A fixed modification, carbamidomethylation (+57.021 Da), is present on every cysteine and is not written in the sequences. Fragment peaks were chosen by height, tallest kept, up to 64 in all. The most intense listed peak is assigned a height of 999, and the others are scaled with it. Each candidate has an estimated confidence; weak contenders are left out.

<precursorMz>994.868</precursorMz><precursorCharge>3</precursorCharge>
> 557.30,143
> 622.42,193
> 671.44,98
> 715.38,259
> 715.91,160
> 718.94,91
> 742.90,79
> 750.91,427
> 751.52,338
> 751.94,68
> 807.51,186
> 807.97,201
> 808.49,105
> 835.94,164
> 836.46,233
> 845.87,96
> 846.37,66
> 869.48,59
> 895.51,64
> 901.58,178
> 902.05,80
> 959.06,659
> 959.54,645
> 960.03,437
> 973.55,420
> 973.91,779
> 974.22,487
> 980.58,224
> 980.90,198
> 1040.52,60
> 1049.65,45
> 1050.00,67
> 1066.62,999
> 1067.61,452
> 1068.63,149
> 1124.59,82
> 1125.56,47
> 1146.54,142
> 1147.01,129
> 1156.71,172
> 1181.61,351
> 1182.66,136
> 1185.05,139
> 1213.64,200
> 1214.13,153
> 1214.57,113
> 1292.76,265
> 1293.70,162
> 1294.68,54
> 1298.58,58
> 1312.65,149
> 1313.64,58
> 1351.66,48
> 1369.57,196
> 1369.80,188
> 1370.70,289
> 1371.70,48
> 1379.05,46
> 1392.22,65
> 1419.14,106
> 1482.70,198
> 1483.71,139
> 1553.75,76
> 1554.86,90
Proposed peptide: (+43.01)-RPIVIPM(+15.99)DIVVHAIGMDPNALNPEIAK (likely)
Precursor neutral mass: 2981.582 Da
Annotated peaks: 557.30: y5, 671.44: y6, 1066.62: y10, 1181.61: y11, 1312.65: y12, 1369.57: y13, 1482.70: y14, 1553.75: y15, 845.87: y16^2, 895.51: y17^2, 1392.22: y26^2, 622.42: b5, 1292.76: b11, 715.38: b12^2, 750.91: b13^2, 807.51: b14^2, 835.94: b15^2, 901.58: b16^2, 959.06: b17^2, 1156.71: b21^2, 1213.64: b22^2, 1419.14: b26^2, 1049.65: y10-NH3, 1351.66: y13-H2O, 1050.00: y20-H2O^2, 1067.61: y10 iso1, 1182.66: y11 iso1, 1293.70: b11 iso1, 1313.64: y12 iso1, 1483.71: y14 iso1, 1554.86: y15 iso1

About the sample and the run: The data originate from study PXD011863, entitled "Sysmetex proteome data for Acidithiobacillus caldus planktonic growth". The sample under study is from Acidithiobacillus caldus. Recorded for this sample: material: planktonic cells. Protease used: trypsin. Instrument for these spectra: LTQ Orbitrap Elite. Fragments were measured at unit resolution, so match them within 0.5 m/z.